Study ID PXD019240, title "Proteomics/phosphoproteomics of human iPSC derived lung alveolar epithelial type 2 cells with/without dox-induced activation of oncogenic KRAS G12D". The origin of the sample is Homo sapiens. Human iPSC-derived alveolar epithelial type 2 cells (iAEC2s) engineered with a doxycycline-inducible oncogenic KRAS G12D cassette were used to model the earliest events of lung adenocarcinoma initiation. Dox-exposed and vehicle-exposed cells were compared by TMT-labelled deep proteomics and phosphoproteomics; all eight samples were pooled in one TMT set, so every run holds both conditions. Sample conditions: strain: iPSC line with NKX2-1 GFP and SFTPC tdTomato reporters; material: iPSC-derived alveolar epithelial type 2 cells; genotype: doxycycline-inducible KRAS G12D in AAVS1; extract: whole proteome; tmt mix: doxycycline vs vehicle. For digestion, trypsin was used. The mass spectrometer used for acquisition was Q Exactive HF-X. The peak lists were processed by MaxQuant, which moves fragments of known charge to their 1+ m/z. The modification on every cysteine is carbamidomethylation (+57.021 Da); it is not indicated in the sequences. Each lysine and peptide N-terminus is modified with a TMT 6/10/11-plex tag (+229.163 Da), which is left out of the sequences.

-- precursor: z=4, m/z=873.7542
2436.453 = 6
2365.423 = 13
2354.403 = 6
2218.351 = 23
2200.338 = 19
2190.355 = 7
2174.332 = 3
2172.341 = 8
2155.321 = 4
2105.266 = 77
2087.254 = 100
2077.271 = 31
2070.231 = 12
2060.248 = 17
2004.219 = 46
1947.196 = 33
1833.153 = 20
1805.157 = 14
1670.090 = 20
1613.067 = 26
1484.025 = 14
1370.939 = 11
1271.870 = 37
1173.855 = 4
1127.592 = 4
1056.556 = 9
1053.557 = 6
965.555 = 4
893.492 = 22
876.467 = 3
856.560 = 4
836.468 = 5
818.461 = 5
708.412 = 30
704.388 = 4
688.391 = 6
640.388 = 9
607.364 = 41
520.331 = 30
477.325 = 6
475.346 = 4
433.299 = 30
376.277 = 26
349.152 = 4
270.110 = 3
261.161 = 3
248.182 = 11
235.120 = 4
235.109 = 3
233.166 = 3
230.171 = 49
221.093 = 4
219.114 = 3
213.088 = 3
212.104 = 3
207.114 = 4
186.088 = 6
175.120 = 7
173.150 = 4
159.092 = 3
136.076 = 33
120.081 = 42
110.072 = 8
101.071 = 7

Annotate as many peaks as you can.
101.071 = Imm-Q; 120.081 = Imm-F; 136.076 = Imm-Y; 186.088 = int(GQ); 207.114 = int(AY-CO); 219.114 = int(FA); 221.093 = int(GY); 230.171 = intact tag; 233.166 = int(IF-CO); 235.109 = int(AY); 261.161 = int(IF); 349.152 = int(YGQ); 376.277 = y1; 433.299 = y2; 520.331 = y3; 607.364 = y4; 708.412 = y5; 818.461 = y6-H2O; 836.468 = y6; 876.467 = y7-NH3; 893.492 = y7; 1056.556 = y8; 1127.592 = y9; 1271.870 = b5; 1370.939 = b6; 1484.025 = b7; 1613.067 = b8; 1670.090 = b9; 1805.157 = a10; 1833.153 = b10; 1947.196 = b11; 2004.219 = b12; 2077.271 = a13; 2087.254 = b13-H2O; 2105.266 = b13; 2190.355 = a14; 2200.338 = b14-H2O; 2218.351 = b14; 2365.423 = b15; 2436.453 = b16

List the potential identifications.
KIVKDVLEGYNGTIFAYGQTSSGK
Estimated probability: 99%

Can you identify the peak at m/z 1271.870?
m/z 1271.870 = b5; the first 5 residues (KIVKD), charge 1+.

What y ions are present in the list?
y1, y2, y3, y4, y5, y6, y7, y8 and y9.

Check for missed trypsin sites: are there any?
It contains 2, located after K1 and K4.